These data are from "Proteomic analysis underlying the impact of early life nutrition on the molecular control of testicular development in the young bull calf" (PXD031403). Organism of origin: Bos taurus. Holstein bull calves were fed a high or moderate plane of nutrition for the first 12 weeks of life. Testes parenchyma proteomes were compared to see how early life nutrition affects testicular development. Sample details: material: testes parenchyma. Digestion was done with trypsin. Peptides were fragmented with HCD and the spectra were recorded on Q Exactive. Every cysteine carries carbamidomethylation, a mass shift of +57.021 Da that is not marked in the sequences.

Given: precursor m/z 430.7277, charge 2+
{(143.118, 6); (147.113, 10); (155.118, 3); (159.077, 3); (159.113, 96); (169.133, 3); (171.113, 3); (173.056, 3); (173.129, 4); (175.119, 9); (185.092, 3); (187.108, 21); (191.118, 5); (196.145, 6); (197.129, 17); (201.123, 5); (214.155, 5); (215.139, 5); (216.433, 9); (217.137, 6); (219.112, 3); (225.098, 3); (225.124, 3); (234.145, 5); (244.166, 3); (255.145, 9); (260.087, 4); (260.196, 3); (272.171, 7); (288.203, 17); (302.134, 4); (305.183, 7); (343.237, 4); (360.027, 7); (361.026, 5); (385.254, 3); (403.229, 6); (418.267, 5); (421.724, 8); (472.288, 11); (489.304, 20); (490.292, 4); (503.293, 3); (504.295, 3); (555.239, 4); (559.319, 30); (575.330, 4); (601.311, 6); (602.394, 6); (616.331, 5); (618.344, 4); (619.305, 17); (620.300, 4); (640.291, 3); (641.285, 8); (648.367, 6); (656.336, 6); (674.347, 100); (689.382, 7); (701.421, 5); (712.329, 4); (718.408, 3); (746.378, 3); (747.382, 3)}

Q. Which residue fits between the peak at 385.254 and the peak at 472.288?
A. The difference is 87.034, which corresponds to serine (S), residue mass 87.032.

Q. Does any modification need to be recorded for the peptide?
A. No.

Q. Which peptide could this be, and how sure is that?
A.
  SVDSSLPR (0.99)

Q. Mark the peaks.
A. 159.11 (a2); 173.13 (int SL-CO); 175.12 (y1); 187.11 (b2); 201.12 (int SL); 255.15 (y2-NH3); 272.17 (y2); 302.13 (b3); 385.25 (y3); 421.72 (precursor-H2O++); 472.29 (y4); 559.32 (y5); 656.34 (y6-H2O); 674.35 (y6)

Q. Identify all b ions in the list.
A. b2 and b3.

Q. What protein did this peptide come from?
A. Supervillin (SVIL, O46385), residues 1294 to 1301.